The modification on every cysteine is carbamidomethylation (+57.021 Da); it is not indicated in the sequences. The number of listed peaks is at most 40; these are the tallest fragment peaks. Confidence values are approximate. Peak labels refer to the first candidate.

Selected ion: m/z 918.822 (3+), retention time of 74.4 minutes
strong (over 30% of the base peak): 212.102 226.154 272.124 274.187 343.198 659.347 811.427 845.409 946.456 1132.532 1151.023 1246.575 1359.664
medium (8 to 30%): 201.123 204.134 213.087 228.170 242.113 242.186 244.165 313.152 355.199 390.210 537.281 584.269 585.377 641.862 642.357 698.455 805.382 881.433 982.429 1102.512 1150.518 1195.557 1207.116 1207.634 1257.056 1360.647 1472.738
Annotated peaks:
- y2, 274.19
- y6, 659.35
- y8, 845.41
- y9, 946.46
- y10, 1132.53
- y11, 1246.58
- y12, 1359.66
- y13, 1472.74
- b2, 228.17
- b3, 343.20
- b8, 811.43
- b12²⁺, 641.86
- int. PN, 212.10
- int. DP, 213.09
- int. PK, 226.15
- int. SGLP, 355.20
- int. PKFVL, 585.38
- int. PKFVLI, 698.46
Call: VKDPNSGLPKFVLINWTGEGVNDVR
Estimated probability: 0.90
Formula: C124H196N34O37 | Calculated monoisotopic mass: 2753.4501 Da | Cleavages seen: 11 of 24 | Order not fixed by the main ion series: V1-K2, P4-L8, P9-V12, G18-E19, G20-D23, V24-R25

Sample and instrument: The specimen is from Homo sapiens. Sample details: clinical group: rheumatoid arthritis; material: CD14+ monocytes; method: LC-MS/MS Q Exactive. The proteins underwent trypsin digestion. Method used for fragmentation: HCD.